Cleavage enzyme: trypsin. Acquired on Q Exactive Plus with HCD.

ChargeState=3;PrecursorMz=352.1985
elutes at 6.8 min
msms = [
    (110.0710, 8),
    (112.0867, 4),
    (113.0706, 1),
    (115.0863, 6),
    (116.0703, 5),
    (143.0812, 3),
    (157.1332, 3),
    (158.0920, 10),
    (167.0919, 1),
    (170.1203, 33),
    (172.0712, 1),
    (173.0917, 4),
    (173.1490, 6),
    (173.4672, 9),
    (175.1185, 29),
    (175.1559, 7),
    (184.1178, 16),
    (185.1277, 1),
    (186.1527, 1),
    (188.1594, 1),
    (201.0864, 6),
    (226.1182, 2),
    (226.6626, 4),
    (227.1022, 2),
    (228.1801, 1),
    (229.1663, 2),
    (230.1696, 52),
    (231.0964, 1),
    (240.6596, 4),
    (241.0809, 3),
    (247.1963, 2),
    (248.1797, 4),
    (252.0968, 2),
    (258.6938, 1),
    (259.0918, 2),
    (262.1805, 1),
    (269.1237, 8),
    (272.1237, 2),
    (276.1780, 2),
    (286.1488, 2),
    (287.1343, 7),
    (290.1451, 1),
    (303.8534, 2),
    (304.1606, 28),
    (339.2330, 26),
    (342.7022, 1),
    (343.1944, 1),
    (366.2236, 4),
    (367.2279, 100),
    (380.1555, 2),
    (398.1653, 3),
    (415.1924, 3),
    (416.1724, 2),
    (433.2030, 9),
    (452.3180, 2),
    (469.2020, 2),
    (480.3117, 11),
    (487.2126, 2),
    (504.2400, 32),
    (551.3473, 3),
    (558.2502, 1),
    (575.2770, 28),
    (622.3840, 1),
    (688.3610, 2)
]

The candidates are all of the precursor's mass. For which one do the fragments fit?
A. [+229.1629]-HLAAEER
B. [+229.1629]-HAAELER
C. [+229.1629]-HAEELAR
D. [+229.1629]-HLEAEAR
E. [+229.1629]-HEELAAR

It is A, [+229.1629]-HLAAEER.

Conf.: 99%
Peak annotations: 367.2279 is b_1, 230.1696 is tag ion, 504.2400 is y_4, 175.1185 is y_1, 304.1606 is y_2, 575.2770 is y_5, 339.2330 is a_1, 184.1178 is b_1^2, 480.3117 is b_2, 158.0920 is y_1-NH3, 433.2030 is y_3, 110.0710 is immonium H, 287.1343 is y_2-NH3, 115.0863 is internal AA-CO, 201.0864 is internal AE, 240.6596 is b_2^2, 173.0917 is internal AE-CO, 112.0867 is immonium R-NH3, 143.0812 is internal AA, 551.3473 is b_3, 415.1924 is y_3-H2O, 157.1332 is internal LA-CO, 241.0809 is internal EE-H2O, 276.1780 is b_3^2, 272.1237 is internal AAE, 487.2126 is y_4-NH3, 286.1488 is y_2-H2O, 688.3610 is y_6, 416.1724 is y_3-NH3, 259.0918 is internal EE, 452.3180 is a_2, 231.0964 is internal EE-CO, 622.3840 is b_4, 558.2502 is y_5-NH3, 185.1277 is internal LA